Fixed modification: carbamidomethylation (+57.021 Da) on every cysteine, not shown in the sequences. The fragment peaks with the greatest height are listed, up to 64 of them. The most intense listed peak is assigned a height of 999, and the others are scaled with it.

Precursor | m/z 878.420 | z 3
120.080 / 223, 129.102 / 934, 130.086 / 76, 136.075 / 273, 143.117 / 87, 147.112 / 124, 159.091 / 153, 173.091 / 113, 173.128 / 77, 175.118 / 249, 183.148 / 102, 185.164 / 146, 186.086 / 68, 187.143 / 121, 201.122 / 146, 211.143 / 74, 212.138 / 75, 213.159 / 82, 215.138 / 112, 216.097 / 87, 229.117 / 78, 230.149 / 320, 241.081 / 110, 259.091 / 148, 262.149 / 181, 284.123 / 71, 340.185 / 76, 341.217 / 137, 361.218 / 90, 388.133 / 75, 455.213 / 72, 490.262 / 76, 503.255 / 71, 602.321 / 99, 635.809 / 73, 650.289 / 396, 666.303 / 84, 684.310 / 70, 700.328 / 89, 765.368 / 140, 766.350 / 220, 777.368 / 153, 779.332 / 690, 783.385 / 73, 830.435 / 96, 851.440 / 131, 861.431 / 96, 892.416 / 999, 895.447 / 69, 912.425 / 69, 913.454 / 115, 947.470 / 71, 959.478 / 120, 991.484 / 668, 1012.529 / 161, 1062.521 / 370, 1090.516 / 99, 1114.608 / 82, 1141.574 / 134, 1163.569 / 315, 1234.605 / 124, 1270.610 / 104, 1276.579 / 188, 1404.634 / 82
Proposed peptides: {"TKPLEDQTVEEEATAVLECEVSR": "confident, 99%"}
Chemical formula: C109H181N29O44S
Calculated monoisotopic mass: 2632.2538 Da
Bond coverage: 16 of 22
Source protein: Titin (Ttn, A2ASS6)
Termini: one end was not made by the enzyme
Residues the ladder does not order: T1-K2, P3-T8
Peak identities:
* 173.091 = internal-AT
* 173.128 = internal-TV-CO
* 175.118 = y1
* 183.148 = internal-PL-CO
* 185.164 = internal-VL-CO
* 201.122 = internal-TV
* 211.143 = internal-PL
* 212.138 = b2-H2O
* 213.159 = internal-VL
* 229.117 = internal-VE
* 230.149 = b2
* 241.081 = internal-EE-H2O
* 259.091 = internal-EE
* 262.149 = y2
* 340.185 = internal-PLE
* 361.218 = y3
* 388.133 = internal-EEE
* 455.213 = internal-PLED
* 490.262 = y4
* 635.809 = b11^2
* 650.289 = y5
* 700.328 = b12^2
* 777.368 = b14-H2O^2
* 779.332 = y6
* 892.416 = y7
* 895.447 = b8-H2O
* 913.454 = b8
* 991.484 = y8
* 1012.529 = b9
* 1062.521 = y9
* 1141.574 = b10
* 1163.569 = y10
* 1234.605 = y11
* 1270.610 = b11

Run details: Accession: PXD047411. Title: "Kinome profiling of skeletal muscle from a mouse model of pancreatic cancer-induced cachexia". The sample is from Mus musculus. The sample: strain: C57BL/6J; material: quadriceps muscle; extract: multiplexed kinase inhibitor bead enrichment. Digestion: trypsin. Spectra from Q Exactive HF, fragmentation method HCD.